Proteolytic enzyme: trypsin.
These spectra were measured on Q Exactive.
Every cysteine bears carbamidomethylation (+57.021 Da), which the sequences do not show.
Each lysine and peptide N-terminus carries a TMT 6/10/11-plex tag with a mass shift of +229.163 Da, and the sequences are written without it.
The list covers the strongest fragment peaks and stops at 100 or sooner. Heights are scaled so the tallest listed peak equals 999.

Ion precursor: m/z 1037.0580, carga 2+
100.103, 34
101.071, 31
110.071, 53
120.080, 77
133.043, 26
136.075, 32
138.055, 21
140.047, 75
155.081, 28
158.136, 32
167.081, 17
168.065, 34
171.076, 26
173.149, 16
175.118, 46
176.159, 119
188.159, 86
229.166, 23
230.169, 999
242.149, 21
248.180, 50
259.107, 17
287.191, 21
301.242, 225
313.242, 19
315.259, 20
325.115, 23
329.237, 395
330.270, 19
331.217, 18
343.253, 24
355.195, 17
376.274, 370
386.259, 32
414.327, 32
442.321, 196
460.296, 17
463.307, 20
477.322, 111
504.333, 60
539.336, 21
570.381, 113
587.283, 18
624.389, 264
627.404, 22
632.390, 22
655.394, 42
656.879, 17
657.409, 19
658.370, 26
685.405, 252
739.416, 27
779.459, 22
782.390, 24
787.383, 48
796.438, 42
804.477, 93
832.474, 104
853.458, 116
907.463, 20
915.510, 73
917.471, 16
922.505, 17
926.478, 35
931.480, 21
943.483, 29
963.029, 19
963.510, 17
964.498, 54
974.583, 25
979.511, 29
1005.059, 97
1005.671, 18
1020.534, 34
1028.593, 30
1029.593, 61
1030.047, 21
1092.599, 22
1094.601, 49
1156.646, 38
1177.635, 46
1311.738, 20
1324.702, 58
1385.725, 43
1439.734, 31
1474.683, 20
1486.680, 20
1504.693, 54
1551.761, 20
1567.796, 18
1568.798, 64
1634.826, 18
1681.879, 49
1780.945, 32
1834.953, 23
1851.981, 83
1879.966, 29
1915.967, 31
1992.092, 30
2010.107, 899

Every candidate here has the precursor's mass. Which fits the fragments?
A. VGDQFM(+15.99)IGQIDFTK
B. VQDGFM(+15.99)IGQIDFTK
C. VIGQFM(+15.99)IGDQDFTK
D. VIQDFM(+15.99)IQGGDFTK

D
Per candidate, the matched b and y ions number 6 for A, 5 for B, 7 for C and 14 for D.

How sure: 0.99
Peaks accounted for: [(376.274, "y1"), (477.322, "y2"), (624.389, "y3"), (739.416, "y4"), (796.438, "y5"), (853.458, "y6"), (1094.601, "y8"), (329.237, "b1"), (442.321, "b2"), (570.381, "b3"), (685.405, "b4"), (832.474, "b5"), (979.511, "b6"), (1092.599, "b7"), (460.296, "y2-NH3"), (963.510, "y7-H2O"), (964.498, "y7-NH3"), (1177.635, "y9-CH4SO"), (1324.702, "y10-CH4SO"), (1439.734, "y11-CH4SO"), (1567.796, "y12-CH4SO"), (915.510, "b6-CH4SO"), (1028.593, "b7-CH4SO"), (1156.646, "b8-CH4SO"), (1385.725, "b11-CH4SO"), (301.242, "a1"), (414.327, "a2"), (657.409, "a4"), (804.477, "a5"), (1005.059, "precursor-CH4SO 2+"), (101.071, "Q immonium"), (120.080, "F immonium"), (230.169, "intact tag")]